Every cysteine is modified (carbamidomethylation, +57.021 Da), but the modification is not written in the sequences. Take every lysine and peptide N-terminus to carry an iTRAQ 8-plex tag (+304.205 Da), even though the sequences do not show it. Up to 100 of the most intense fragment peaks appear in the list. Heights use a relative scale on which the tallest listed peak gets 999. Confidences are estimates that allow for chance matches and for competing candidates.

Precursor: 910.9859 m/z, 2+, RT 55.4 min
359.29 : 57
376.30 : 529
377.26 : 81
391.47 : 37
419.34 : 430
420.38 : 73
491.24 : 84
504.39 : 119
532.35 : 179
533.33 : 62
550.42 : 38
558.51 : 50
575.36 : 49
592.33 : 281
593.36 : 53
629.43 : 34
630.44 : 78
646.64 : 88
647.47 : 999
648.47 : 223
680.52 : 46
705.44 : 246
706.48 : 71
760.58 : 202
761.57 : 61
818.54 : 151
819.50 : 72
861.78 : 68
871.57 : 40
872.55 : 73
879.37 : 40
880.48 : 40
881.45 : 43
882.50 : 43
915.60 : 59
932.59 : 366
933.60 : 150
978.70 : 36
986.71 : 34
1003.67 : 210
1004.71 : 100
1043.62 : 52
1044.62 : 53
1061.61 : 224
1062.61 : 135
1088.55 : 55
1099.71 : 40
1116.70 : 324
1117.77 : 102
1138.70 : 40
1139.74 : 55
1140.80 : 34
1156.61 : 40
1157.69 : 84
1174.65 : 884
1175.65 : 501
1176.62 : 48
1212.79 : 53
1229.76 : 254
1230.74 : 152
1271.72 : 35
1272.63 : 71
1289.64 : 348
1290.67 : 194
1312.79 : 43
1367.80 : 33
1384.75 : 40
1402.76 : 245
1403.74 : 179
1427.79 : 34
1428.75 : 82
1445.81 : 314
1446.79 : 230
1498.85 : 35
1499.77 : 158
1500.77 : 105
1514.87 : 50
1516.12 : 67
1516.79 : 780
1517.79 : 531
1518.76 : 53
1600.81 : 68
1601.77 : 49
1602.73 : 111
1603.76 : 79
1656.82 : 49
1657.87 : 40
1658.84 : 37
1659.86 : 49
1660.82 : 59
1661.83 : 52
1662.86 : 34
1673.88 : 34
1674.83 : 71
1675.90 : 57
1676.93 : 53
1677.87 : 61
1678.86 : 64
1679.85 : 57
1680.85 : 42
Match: NLDLENLITDSNR [99%]
Modified residues: only the fixed ones
Formula: C69[13C]7H129N22[15N]O28
Calculated mass: 1819.9583 Da
Precursor mass error: -0.6 ppm
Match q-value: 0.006
Measured neutral mass: 1819.957 Da
Cleavage: one end was not made by the enzyme
Order taken from the database: S11-R13
Labelled peaks:
359.29 y3-NH3
376.30 y3
377.26 y3 iso1
391.47 a1
419.34 b1
420.38 b1 iso1
491.24 y4
504.39 a2
532.35 b2
533.33 b2 iso1
575.36 y5-NH3
592.33 y5
593.36 y5 iso1
629.43 b3-H2O
630.44 b3-NH3
647.47 b3
648.47 b3 iso1
705.44 y6
706.48 y6 iso1
760.58 b4
761.57 b4 iso1
818.54 y7
819.50 y7 iso1
871.57 b5-H2O
872.55 b5-NH3
915.60 y8-NH3
932.59 y8
933.60 y8 iso1
1003.67 b6
1004.71 b6 iso1
1043.62 y9-H2O
1044.62 y9-NH3
1061.61 y9
1062.61 y9 iso1
1099.71 b7-NH3
1116.70 b7
1117.77 b7 iso1
1156.61 y10-H2O
1157.69 y10-NH3
1174.65 y10
1175.65 y10 iso1
1212.79 b8-NH3
1229.76 b8
1230.74 b8 iso1
1271.72 y11-H2O
1272.63 y11-NH3
1289.64 y11
1290.67 y11 iso1
1312.79 b9-H2O
1384.75 y12-H2O
1402.76 y12
1403.74 y12 iso1
1427.79 b10-H2O
1428.75 b10-NH3
1445.81 b10
1446.79 b10 iso1
1514.87 b11-H2O

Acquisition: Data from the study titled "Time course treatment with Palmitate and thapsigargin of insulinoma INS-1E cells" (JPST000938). Sample from Rattus rattus. Sample details: material: INS-1E insulinoma cells; strain: INS-1E. Proteolytic enzyme: trypsin. Fragment spectra were generated by CID and measured on LTQ Orbitrap Velos. MS2 resolution: low (0.5 m/z tolerance).